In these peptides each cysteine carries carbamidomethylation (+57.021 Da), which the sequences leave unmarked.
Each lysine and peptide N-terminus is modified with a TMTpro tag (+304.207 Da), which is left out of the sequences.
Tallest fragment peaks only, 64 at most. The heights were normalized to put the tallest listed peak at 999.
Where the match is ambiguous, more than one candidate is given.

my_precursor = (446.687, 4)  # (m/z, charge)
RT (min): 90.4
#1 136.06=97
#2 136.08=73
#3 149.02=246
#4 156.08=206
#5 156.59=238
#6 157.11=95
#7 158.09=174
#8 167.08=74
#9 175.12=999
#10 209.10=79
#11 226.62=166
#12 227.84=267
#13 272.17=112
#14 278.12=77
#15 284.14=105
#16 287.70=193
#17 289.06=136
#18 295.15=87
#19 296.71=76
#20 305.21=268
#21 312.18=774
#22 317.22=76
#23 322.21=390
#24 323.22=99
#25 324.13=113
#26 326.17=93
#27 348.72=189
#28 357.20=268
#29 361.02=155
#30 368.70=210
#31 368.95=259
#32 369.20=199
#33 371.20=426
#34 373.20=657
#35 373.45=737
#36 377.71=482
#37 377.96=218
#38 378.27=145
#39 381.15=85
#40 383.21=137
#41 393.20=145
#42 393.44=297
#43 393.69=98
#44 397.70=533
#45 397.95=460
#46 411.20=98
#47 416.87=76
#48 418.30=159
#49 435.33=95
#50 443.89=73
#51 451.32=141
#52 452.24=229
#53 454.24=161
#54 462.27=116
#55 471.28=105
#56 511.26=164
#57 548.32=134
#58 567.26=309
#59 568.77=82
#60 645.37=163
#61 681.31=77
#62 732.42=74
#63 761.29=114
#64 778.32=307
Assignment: LRS(+79.97)PS(+79.97)NDS(+79.97)AHR
Match confidence: very high, 99%
Alternative assignments: n/a
Bonds covered: 6 of 10
Source protein: Zinc finger CCCH domain-containing protein 13 (ZC3H13, Q5T200)
Residues whose order the peaks leave open: P4-S8
Identified fragments: 175.12 is y1, 312.18 is y2, 371.20 is b3++, 322.21 is b3-H3PO4++, 567.26 is y5-H3PO4, 305.21 is whole tag, 156.59 is y2++, 452.24 is y4-H3PO4, 287.70 is b2++, 158.09 is y1-NH3, 226.62 is y4-H3PO4++, 511.26 is b6-H3PO4++, 454.24 is b5-H3PO4++, 418.30 is b1, 383.21 is y3, 284.14 is y5-H3PO4++, 157.11 is y1-H2O, 295.15 is y2-NH3, 568.77 is b7-H3PO4++, 681.31 is y6-H3PO4

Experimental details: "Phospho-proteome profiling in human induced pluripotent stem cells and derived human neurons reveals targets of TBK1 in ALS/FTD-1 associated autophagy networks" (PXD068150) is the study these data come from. Organism: Homo sapiens. Conditions of this sample: method: TMTpro 18-plex, Orbitrap HCD MS2. Digestion protease: trypsin. Fragmentation | HCD.